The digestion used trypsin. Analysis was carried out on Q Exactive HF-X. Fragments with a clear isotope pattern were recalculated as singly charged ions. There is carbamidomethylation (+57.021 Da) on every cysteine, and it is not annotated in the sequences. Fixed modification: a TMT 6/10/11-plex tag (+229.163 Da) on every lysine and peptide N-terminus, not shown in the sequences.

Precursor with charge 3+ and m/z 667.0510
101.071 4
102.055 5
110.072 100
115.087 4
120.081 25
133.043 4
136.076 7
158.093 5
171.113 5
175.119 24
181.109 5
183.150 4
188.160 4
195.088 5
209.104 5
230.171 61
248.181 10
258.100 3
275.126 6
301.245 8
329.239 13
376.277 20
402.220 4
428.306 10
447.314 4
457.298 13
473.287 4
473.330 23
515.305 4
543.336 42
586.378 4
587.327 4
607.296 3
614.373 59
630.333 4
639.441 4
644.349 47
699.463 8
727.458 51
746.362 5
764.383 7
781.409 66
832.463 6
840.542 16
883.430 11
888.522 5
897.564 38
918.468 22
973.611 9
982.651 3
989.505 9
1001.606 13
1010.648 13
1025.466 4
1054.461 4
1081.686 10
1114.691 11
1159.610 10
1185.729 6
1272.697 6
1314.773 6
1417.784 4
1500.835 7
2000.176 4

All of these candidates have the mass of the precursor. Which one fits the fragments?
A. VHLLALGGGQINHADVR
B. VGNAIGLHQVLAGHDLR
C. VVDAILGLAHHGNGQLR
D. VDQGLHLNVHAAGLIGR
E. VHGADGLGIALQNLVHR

Choose C, VVDAILGLAHHGNGQLR. b and y ions matched to peaks: 2 for A, 2 for B, 18 for C, 3 for D and 2 for E.

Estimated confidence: very high
Labelled peaks: 101.071 is Q immonium | 110.072 is H immonium | 158.093 is y_1-NH3 | 171.113 is int LG | 175.119 is y_1 | 181.109 is int AH-CO | 195.088 is int HG | 209.104 is int AH | 230.171 is cleaved tag | 275.126 is int HH | 301.245 is a_1 | 329.239 is b_1 | 428.306 is b_2 | 473.287 is y_4 | 543.336 is b_3 | 586.378 is a_4 | 587.327 is y_5 | 614.373 is b_4 | 644.349 is y_6 | 699.463 is a_5 | 727.458 is b_5 | 764.383 is y_7-NH3 | 781.409 is y_7 | 840.542 is b_6 | 897.564 is b_7 | 918.468 is y_8 | 982.651 is a_8 | 989.505 is y_9 | 1010.648 is b_8 | 1081.686 is b_9 | 1159.610 is y_11 | 1272.697 is y_12